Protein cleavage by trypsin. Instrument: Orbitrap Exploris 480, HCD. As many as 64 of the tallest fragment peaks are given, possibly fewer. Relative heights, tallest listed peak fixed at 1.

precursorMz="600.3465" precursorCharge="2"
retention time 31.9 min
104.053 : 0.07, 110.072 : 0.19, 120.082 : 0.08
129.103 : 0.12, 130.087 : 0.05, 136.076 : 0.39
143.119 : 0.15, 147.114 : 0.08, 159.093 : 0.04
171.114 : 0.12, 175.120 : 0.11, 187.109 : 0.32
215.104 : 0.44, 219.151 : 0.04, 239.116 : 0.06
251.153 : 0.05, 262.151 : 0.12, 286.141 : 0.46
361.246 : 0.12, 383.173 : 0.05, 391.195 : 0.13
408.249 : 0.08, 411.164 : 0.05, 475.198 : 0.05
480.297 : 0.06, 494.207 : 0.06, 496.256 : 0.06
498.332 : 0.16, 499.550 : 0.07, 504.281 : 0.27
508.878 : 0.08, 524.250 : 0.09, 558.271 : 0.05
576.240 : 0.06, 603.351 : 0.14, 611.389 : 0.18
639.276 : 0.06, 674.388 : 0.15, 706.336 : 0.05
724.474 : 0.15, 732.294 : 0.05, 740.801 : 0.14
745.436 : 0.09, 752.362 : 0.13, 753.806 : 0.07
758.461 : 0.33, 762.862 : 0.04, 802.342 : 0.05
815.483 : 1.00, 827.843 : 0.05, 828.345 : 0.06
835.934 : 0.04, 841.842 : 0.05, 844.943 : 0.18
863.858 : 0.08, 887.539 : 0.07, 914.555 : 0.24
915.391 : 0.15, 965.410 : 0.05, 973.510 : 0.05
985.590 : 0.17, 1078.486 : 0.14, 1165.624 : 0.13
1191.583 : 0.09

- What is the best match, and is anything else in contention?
  DVAVGPYPLIR
Confidence: almost certain, 99%

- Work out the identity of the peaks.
  175.120 -> y1+; 758.461 -> y6+; 815.483 -> y7+; 408.249 -> y7++; 914.555 -> y8+; 985.590 -> y9+; 215.104 -> b2+; 286.141 -> b3+; 187.109 -> a2+; 136.076 -> Y immonium
Probable co-eluting peptide: LGTDHIDYYLLHTLK (3+, m/z 601.33): 147.114 -> y1+; 171.114 -> b2+; 361.246 -> y3+; 524.250 -> b5+; 611.389 -> y5+; 724.474 -> y6+; 752.362 -> b7+; 887.539 -> y7+; 1078.486 -> b9+; 1191.583 -> b10+